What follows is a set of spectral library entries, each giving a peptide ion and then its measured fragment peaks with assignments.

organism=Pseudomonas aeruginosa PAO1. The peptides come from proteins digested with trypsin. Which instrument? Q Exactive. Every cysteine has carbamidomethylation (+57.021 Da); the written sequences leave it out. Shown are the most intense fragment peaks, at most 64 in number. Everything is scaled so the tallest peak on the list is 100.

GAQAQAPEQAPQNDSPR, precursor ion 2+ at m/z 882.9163
183.077 | 2%
200.103 | 13% "internal-AQ"
257.124 | 24% "b_3"
271.141 | 4% "internal-AQA"
272.171 | 5% "y_2"
283.141 | 4%
300.166 | 3% "a_4"
311.134 | 12% "b_4-NH3"
328.160 | 30% "b_4"
341.436 | 2%
354.176 | 3%
359.205 | 19% "y_3"
368.157 | 3%
382.171 | 8%
399.198 | 12% "internal-AQAQ"
422.171 | 3%
439.195 | 10% "b_5-NH3"
456.222 | 4% "b_5"
482.240 | 3%
510.233 | 10% "b_6-NH3"
527.257 | 13% "b_6"
619.788 | 4% "y_11²⁺"
813.387 | 34% "y_7"
885.407 | 3%
939.183 | 3%
1012.474 | 4% "y_9"
1238.575 | 100% "y_11"
1309.605 | 23% "y_12"
1310.628 | 20%
1437.681 | 8% "y_13"
1509.707 | 4%
Reliability: secure

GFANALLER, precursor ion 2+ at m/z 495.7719
155.081 | 2%
157.134 | 6% "internal-AL-CO"
158.092 | 9% "y_1-NH3"
159.091 | 6%
169.060 | 3%
171.113 | 2%
175.119 | 36% "y_1"
177.102 | 100% "a_2"
183.149 | 7%
185.128 | 2% "internal-AL"
186.087 | 14% "internal-AN"
187.144 | 2%
191.117 | 5% "internal-FA-CO"
199.180 | 3% "internal-LL-CO"
205.097 | 51% "b_2"
211.143 | 3%
212.102 | 2%
213.085 | 2%
215.139 | 2% "internal-LE-CO"
219.113 | 2% "internal-FA"
226.081 | 2%
226.154 | 2%
227.174 | 2% "internal-LL"
231.113 | 2%
243.133 | 3% "internal-LE"
244.165 | 10%
257.124 | 7% "internal-ANA"
258.124 | 2% "b_3-H2O"
269.123 | 6%
274.118 | 2%
276.133 | 8% "b_3"
286.150 | 2% "y_2-H2O"
287.133 | 3% "y_2-NH3"
297.117 | 2%
298.140 | 2%
299.171 | 5% "internal-NAL"
304.160 | 11% "y_2"
325.184 | 9%
341.185 | 2%
345.156 | 9%
353.181 | 2%
370.208 | 2% "internal-ANAL"
373.150 | 2% "b_4-NH3"
400.217 | 7% "y_3-NH3"
416.189 | 2%
417.246 | 29% "y_3"
427.232 | 2%
430.701 | 2%
459.809 | 3%
468.294 | 2%
477.822 | 16%
488.257 | 6%
529.273 | 2%
530.330 | 39% "y_4"
573.299 | 3%
601.366 | 40% "y_5"
680.371 | 9%
698.383 | 3% "y_6-NH3"
715.406 | 49% "y_6"
719.382 | 2%
736.915 | 6%
769.418 | 12% "y_7-NH3"
786.446 | 68% "y_7"
786.589 | 3%
Reliability: secure

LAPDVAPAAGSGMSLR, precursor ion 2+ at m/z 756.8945
157.133 | 3% "a_2"
169.097 | 2% "internal-AP"
175.119 | 3% "y_1"
185.092 | 4% "internal-PD-CO"
185.128 | 2% "b_2"
213.087 | 36% "internal-PD"
230.113 | 2%
240.134 | 1% "internal-APA"
266.150 | 1%
284.124 | 6% "internal-APD"
284.160 | 7%
286.138 | 1% "internal-DVA"
312.155 | 37% "internal-PDV"
329.181 | 1%
337.186 | 1%
355.197 | 10%
365.181 | 1%
375.234 | 1% "y_3"
383.192 | 22% "internal-APDV"
397.205 | 1% "b_4"
409.207 | 1%
425.239 | 1%
426.233 | 1%
454.229 | 3%
468.285 | 3%
473.742 | 7% "y_10²⁺"
480.248 | 1% "internal-PDVAP"
496.276 | 4% "b_5"
509.261 | 2% "y_11²⁺"
522.294 | 1%
539.319 | 3% "a_6"
563.299 | 2% "y_5"
567.313 | 3% "b_6"
622.316 | 1%
650.326 | 2% "y_6"
664.831 | 3% "y_14²⁺"
707.349 | 9% "y_7"
778.386 | 7% "y_8"
849.424 | 6% "y_9"
928.459 | 2% "y_10-H2O"
929.454 | 3% "y_10-NH3"
946.476 | 100% "y_10"
1000.492 | 1% "y_11-NH3"
1017.513 | 29% "y_11"
1098.569 | 1% "y_12-H2O"
1116.579 | 7% "y_12"
1231.610 | 5% "y_13"
1328.660 | 5% "y_14"
Reliability: secure

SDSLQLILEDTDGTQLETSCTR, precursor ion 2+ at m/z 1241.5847
242.148 | 13% "internal-LQ"
290.099 | 16% "b_3"
329.178 | 13% "internal-SLQ"
355.232 | 19% "internal-LQL"
385.171 | 18% "b_4-H2O"
531.239 | 21% "b_5"
624.274 | 39% "y_5"
626.314 | 16% "b_6-H2O"
644.322 | 49% "b_6"
753.314 | 19% "y_6"
757.409 | 19% "b_7"
866.408 | 15% "y_7"
1096.503 | 15%
1152.536 | 53% "y_10"
1153.508 | 40%
1368.614 | 19% "y_12"
1369.606 | 41%
1483.629 | 44% "y_13"
1612.667 | 53% "y_14"
1613.667 | 70% "y_14 13C"
1707.752 | 16% "y_15-H2O"
1708.737 | 19% "y_15-NH3"
1725.744 | 100% "y_15"
1839.810 | 19%
1952.941 | 20%
Reliability: secure